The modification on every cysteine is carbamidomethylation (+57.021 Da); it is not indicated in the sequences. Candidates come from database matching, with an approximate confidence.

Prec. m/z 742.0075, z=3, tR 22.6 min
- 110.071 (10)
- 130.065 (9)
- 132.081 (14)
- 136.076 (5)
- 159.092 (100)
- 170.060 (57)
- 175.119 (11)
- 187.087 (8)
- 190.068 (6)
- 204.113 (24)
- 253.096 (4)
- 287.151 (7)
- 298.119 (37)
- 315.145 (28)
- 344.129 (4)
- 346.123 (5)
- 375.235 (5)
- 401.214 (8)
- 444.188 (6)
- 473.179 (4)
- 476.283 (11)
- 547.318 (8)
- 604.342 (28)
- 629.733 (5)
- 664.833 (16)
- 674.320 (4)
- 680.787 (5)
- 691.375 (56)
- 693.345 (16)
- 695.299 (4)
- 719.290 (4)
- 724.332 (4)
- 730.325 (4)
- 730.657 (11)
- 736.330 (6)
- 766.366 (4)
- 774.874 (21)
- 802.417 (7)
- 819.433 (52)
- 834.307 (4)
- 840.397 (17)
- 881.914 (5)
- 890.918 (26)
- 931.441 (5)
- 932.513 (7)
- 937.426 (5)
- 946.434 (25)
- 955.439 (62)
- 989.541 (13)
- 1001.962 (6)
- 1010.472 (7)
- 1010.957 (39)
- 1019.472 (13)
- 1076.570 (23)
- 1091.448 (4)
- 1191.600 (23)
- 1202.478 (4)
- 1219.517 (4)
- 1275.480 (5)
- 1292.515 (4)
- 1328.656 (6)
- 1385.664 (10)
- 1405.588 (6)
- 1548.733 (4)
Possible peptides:
#1 WQETMYGHDSGIQSGATTVR: 99%
Modifications: none | Formula: C94H142N28O33S | Calculated monoisotopic mass: 2223.0015 Da | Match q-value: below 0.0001 | Neutral mass: 2223.001 Da | Order not shown by the fragments: T18-V19
Matched peaks: 110.071: immonium H; 136.076: immonium Y; 159.092: immonium W; 175.119: y1; 287.151: a2; 298.119: b2-17; 315.145: b2; 375.235: y3; 401.214: y8-18^2+; 444.188: b3; 473.179: int(YGHD); 476.283: y4; 547.318: y5; 604.342: y6; 664.833: y13^2+; 691.375: y7; 693.345: y14^2+; 736.330: p-17^3+; 766.366: y15-17^2+; 774.874: y15^2+; 802.417: y8-17; 819.433: y8; 840.397: y16^2+; 881.914: y17-18^2+; 890.918: y17^2+; 932.513: y9; 946.434: y18-18^2+; 955.439: y18^2+; 989.541: y10; 1010.472: y19-18^2+; 1010.957: y19-17^2+; 1019.472: y19^2+; 1076.570: y11; 1191.600: y12; 1275.480: b11-17; 1292.515: b11; 1328.656: y13; 1385.664: y14; 1405.588: b12; 1548.733: y15

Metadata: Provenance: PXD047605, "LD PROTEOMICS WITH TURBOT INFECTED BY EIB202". Source organism: Scophthalmus maximus. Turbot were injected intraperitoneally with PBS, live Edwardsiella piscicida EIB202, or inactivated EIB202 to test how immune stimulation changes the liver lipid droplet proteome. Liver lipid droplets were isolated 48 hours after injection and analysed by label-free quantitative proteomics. Sample details: material: liver lipid droplets; time: 48 hours post-injection; treatment: PBS injection (control). The protein sample was treated with trypsin for digestion. Acquired on Q Exactive HF with HCD.